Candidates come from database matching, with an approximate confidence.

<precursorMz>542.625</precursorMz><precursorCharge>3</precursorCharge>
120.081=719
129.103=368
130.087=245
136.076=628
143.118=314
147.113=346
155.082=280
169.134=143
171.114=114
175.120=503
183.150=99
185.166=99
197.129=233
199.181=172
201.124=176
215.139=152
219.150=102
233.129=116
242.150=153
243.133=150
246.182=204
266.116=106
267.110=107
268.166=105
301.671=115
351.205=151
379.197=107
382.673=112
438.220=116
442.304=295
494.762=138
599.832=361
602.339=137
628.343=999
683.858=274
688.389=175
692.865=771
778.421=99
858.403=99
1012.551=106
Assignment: AGIEGPLLASDVGRDR (90%)
PTMs: none | Chemical formula: C68H116N22O24 | Explained intensity: 40% | Backbone bonds with an ion: 7 of 15 | From protein: Protein SON (SON, P18583) | Organism: Homo sapiens | Neutral mass: 1624.853 Da
Fragment ions:
120.081=719 [?]
129.103=368 [?]
130.087=245 [?]
136.076=628 [?]
143.118=314 [?]
147.113=346 [?]
155.082=280 [?]
169.134=143 [?]
171.114=114 [?]
175.120=503 [y1]
183.150=99 [?]
185.166=99 [?]
197.129=233 [?]
199.181=172 [?]
201.124=176 [?]
215.139=152 [?]
219.150=102 [?]
233.129=116 [?]
242.150=153 [b3]
243.133=150 [y4-H2O²⁺]
246.182=204 [?]
266.116=106 [?]
267.110=107 [?]
268.166=105 [int. GPL]
301.671=115 [y5²⁺]
351.205=151 [?]
379.197=107 [?]
382.673=112 [?]
438.220=116 [y8²⁺]
442.304=295 [?]
494.762=138 [y9²⁺]
599.832=361 [y11²⁺]
602.339=137 [y5]
628.343=999 [y12²⁺]
683.858=274 [y13-H2O²⁺]
688.389=175 [?]
692.865=771 [y13²⁺]
778.421=99 [?]
858.403=99 [y8-NH3]
1012.551=106 [?]

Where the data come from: The sample originates from Homo sapiens. The sample: time: 1 h; method: label-free. Digestion enzyme: trypsin. Precursor fragmentation: HCD.